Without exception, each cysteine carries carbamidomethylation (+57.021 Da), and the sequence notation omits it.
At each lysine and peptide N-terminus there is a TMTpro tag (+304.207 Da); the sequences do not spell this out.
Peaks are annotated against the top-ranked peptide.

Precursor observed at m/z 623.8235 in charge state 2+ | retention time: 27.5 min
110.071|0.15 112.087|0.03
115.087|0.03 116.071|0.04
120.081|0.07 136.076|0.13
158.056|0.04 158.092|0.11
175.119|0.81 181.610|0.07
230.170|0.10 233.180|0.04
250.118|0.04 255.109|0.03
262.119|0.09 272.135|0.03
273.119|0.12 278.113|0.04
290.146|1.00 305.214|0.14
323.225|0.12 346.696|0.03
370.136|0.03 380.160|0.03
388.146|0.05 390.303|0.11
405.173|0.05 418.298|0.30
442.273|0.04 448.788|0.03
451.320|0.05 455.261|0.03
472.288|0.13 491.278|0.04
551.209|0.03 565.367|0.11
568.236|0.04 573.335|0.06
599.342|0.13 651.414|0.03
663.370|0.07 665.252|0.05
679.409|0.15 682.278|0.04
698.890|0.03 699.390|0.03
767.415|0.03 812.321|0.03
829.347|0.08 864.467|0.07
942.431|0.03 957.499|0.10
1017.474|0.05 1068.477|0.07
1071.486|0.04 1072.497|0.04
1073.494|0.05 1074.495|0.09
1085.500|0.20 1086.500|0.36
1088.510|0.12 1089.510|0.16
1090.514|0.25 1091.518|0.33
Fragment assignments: 112.087 = immonium R-NH3, 120.081 = immonium F, 136.076 = immonium Y, 158.092 = y1-NH3, 175.119 = y1, 250.118 = internal NY-CO, 262.119 = internal FN, 272.135 = y2-H2O, 273.119 = y2-NH3, 278.113 = internal NY, 290.146 = y2, 305.214 = whole tag, 388.146 = y3-NH3, 390.303 = a1, 405.173 = y3, 418.298 = b1, 551.209 = y4-NH3, 565.367 = b2, 568.236 = y4, 651.414 = a3, 665.252 = y5-NH3, 679.409 = b3, 682.278 = y5, 812.321 = y6-NH3, 829.347 = y6, 957.499 = b5
Candidates, best first:
1. LFNYDDR [99%]
Elemental formula: C50[13C]7H84N12[15N]2O17
Theoretical neutral mass: 1245.6314 Da
Mass error: +0.8 ppm
Bonds covered: 6 of 6
Termini: one end was not made by the enzyme
Order taken from the database: none

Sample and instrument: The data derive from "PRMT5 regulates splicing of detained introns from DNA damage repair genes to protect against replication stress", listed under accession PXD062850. The sample derives from Homo sapiens. Sample details: material: Merkel cell carcinoma cells. Protein digestion was performed with trypsin. MS instrument: Orbitrap Eclipse | fragmentation: HCD.